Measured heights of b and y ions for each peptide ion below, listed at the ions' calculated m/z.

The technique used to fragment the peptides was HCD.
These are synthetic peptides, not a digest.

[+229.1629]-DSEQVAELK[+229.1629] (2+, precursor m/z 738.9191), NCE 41
```
345.197 (57) "b1"
376.276 (66) "y1"
432.229 (23) "b2"
489.360 (54) "y2"
561.272 (62) "b3"
618.402 (30) "y3"
689.330 (100) "b4"
689.440 (47) "y4"
788.399 (55) "b5"
788.508 (11) "y5"
859.436 (46) "b6"
916.567 (12) "y6"
988.478 (54) "b7"
1045.609 (4) "y7"
1101.562 (15) "b8"
1132.641 (14) "y8"
```

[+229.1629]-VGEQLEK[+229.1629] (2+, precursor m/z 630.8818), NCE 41
```
329.239 (61) "b1"
376.276 (100) "y1"
386.260 (24) "b2"
505.318 (59) "y2"
515.303 (61) "b3"
618.402 (40) "y3"
643.361 (75) "b4"
746.461 (27) "y4"
756.445 (52) "b5"
885.488 (51) "b6"
932.525 (84) "y6"
```

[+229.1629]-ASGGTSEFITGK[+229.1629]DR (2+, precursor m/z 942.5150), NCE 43
```
175.119 (100) "y1"
290.146 (8) "y2"
301.207 (78) "b1"
388.239 (41) "b2"
445.261 (28) "b3"
502.282 (24) "b4"
603.330 (20) "b5"
647.404 (5) "y3"
690.362 (20) "b6"
704.425 (17) "y4"
792.415 (6) "y13++"
797.946 (3) "b12++"
805.473 (14) "y5"
819.405 (44) "b7"
855.459 (10) "b13++"
918.557 (6) "y6"
966.473 (25) "b8"
1065.625 (13) "y7"
1079.557 (8) "b9"
1194.668 (5) "y8"
1281.700 (5) "y9"
1439.769 (4) "y11"
1496.791 (4) "y12"
1583.823 (6) "y13"
1709.911 (6) "b13"
```

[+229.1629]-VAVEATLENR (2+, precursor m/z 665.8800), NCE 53
```
175.119 (79) "y1"
289.162 (50) "y2"
329.239 (88) "b1"
400.276 (100) "b2"
418.204 (4) "y3"
499.344 (54) "b3"
531.289 (5) "y4"
628.387 (67) "b4"
632.336 (2) "y5"
699.424 (22) "b5"
703.373 (6) "y6"
800.472 (5) "b6"
832.416 (1) "y7"
1002.521 (1) "y9"
```

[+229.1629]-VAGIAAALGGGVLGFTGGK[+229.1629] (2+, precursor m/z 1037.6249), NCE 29
```
329.239 (41) "b1"
376.276 (13) "y1"
400.276 (30) "b2"
433.297 (10) "y2"
457.297 (26) "b3"
490.319 (28) "y3"
570.381 (60) "b4"
591.366 (29) "y4"
641.418 (56) "b5"
712.456 (57) "b6"
738.435 (15) "y5"
783.493 (70) "b7"
795.456 (50) "y6"
896.577 (70) "b8"
908.540 (43) "y7"
953.598 (23) "b9"
1007.609 (9) "y8"
1010.620 (12) "b10"
1064.630 (16) "y9"
1067.641 (17) "b11"
1121.652 (31) "y10"
1166.709 (29) "b12"
1178.673 (100) "y11"
1279.794 (27) "b13"
1291.757 (51) "y12"
1336.815 (9) "b14"
1362.794 (44) "y13"
1433.831 (38) "y14"
1483.883 (12) "b15"
1504.869 (53) "y15"
1584.931 (6) "b16"
1617.953 (6) "y16"
1641.953 (3) "b17"
1674.974 (20) "y17"
1746.011 (27) "y18"
```

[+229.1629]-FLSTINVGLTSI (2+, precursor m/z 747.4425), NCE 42
```
132.102 (12) "y1"
219.134 (22) "y2"
320.182 (3) "y3"
377.239 (39) "b1"
490.323 (41) "b2"
577.355 (35) "b3"
678.402 (100) "b4"
791.486 (53) "b5"
905.529 (98) "b6"
1004.598 (11) "b7"
1061.619 (22) "b8"
```

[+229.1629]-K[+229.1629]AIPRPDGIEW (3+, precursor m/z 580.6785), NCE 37
```
205.097 (50) "y1"
294.218 (22) "b1++"
329.736 (42) "b2++"
334.140 (7) "y2"
386.278 (57) "b3++"
512.855 (15) "b5++"
587.428 (8) "b1"
618.895 (68) "b7++"
647.406 (93) "b8++"
658.465 (18) "b2"
703.948 (47) "b9++"
716.325 (5) "y6"
768.469 (100) "b10++"
771.549 (28) "b3"
969.479 (68) "y8"
1082.563 (8) "y9"
1153.600 (20) "y10"
```

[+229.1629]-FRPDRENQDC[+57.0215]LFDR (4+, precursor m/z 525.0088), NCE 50
```
175.119 (100) "y1"
267.173 (12) "b2++"
290.146 (18) "y2"
301.178 (4) "b5+++"
315.700 (2) "b3++"
344.193 (3) "b6+++"
373.213 (48) "b4++"
377.239 (13) "b1"
424.893 (3) "b8+++"
437.214 (37) "y3"
451.264 (2) "b5++"
463.235 (24) "b9+++"
515.785 (5) "b6++"
516.579 (1) "b10+++"
533.340 (2) "b2"
550.298 (26) "y4"
554.274 (2) "b11+++"
572.807 (15) "b7++"
630.393 (1) "b3"
636.836 (2) "b8++"
694.349 (7) "b9++"
710.329 (13) "y5"
745.419 (10) "b4"
825.356 (3) "y6"
1196.500 (2) "y9"
```

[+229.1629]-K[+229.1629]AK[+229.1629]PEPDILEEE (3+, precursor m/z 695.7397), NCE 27
```
148.060 (35) "y1"
277.103 (22) "y2"
294.218 (7) "b1++"
406.146 (9) "y3"
508.365 (39) "b3++"
519.230 (7) "y4"
587.428 (9) "b1"
621.413 (50) "b5++"
632.314 (2) "y5"
727.453 (100) "b7++"
783.995 (72) "b8++"
840.537 (72) "b9++"
844.393 (7) "y7"
905.058 (72) "b10++"
969.579 (15) "b11++"
1070.489 (2) "y9"
```

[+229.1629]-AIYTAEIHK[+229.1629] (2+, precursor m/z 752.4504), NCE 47
```
301.207 (100) "b1"
376.276 (40) "y1"
414.291 (46) "b2"
513.335 (28) "y2"
577.355 (21) "b3"
626.419 (5) "y3"
678.402 (18) "b4"
749.440 (13) "b5"
755.461 (2) "y4"
826.498 (2) "y5"
878.482 (14) "b6"
927.546 (1) "y6"
991.566 (1) "b7"
```

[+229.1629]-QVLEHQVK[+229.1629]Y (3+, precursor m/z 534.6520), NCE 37
```
182.081 (6) "y1"
358.229 (17) "b1"
418.745 (22) "b5++"
452.266 (7) "y5++"
457.297 (32) "b2"
482.774 (24) "b6++"
532.309 (3) "b7++"
539.339 (49) "y2"
570.381 (36) "b3"
622.864 (2) "y8++"
638.407 (47) "y3"
699.424 (100) "b4"
766.466 (31) "y4"
836.483 (15) "b5"
903.525 (5) "y5"
964.541 (2) "b6"
1032.568 (2) "y6"
1063.610 (1) "b7"
1145.652 (1) "y7"
```

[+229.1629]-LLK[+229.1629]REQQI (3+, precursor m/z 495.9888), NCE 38
```
132.102 (23) "y1"
260.160 (7) "y2"
343.254 (50) "b1"
407.302 (100) "b3++"
456.338 (17) "b2"
485.352 (5) "b4++"
515.814 (17) "y6++"
549.874 (53) "b5++"
572.356 (40) "y7++"
613.903 (25) "b6++"
673.363 (7) "y5"
677.932 (3) "b7++"
```

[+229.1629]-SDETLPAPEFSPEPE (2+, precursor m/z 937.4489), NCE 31
```
148.060 (2) "y1"
245.113 (100) "y2"
432.229 (5) "b2"
471.209 (13) "y4"
558.241 (5) "y5"
561.272 (4) "b3"
662.319 (12) "b4"
775.404 (40) "b5"
872.456 (8) "b6"
943.493 (29) "b7"
1099.494 (2) "y10"
1169.589 (6) "b9"
1316.657 (4) "b10"
1403.689 (4) "b11"
1629.785 (1) "b13"
```